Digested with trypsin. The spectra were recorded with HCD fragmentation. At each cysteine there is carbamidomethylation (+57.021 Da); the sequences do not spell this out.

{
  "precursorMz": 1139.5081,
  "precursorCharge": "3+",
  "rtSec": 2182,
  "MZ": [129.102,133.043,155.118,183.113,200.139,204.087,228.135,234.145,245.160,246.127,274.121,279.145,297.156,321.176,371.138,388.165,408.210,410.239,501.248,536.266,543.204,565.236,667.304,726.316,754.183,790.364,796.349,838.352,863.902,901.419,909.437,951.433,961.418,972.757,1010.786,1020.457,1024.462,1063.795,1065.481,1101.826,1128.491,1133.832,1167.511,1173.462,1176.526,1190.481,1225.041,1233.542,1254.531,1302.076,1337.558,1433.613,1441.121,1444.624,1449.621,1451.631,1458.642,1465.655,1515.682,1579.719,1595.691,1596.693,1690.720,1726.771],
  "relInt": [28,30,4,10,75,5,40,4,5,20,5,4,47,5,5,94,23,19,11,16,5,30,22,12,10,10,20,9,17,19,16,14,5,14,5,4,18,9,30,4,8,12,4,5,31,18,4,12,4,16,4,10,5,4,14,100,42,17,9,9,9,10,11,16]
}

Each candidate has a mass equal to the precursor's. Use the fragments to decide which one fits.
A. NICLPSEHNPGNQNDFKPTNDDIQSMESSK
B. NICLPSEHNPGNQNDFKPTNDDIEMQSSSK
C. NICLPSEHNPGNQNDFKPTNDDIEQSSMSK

NICLPSEHNPGNQNDFKPTNDDIEMQSSSK (B).

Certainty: 0.99
Peak labels: 1451.631 -> y13 | 388.165 -> b3 | 200.139 -> a2 | 1458.642 -> y26^2 | 228.135 -> b2 | 1176.526 -> y21^2 | 1065.481 -> b9 | 133.043 -> imm C(cam) | 565.236 -> int PSEHN | 129.102 -> y1-H2O | 408.210 -> y4 | 667.304 -> y6 | 246.127 -> int IC-CO | 796.349 -> y7 | 1024.462 -> y9 | 863.902 -> y15^2 | 1302.076 -> y23^2 | 1726.771 -> y15 | 909.437 -> y8 | 536.266 -> y5 | 951.433 -> b8 | 1449.621 -> y26-H2O^2 | 1133.832 -> prec-NH3^3 | 726.316 -> y13^2 | 1233.542 -> y22^2 | 501.248 -> b4 | 1690.720 -> b15 | 790.364 -> y14^2 | 1433.613 -> y13-H2O | 1063.795 -> y28^3 | 1579.719 -> y14 | 321.176 -> y3 | 371.138 -> b3-NH3 | 274.121 -> int IC | 543.204 -> int PTNDD | 1441.121 -> b25^2 | 234.145 -> y2 | 1254.531 -> b22^2 | 1167.511 -> y21-H2O^2 | 1337.558 -> y12-NH3 | 1444.624 -> b13-NH3 | 1225.041 -> y22-NH3^2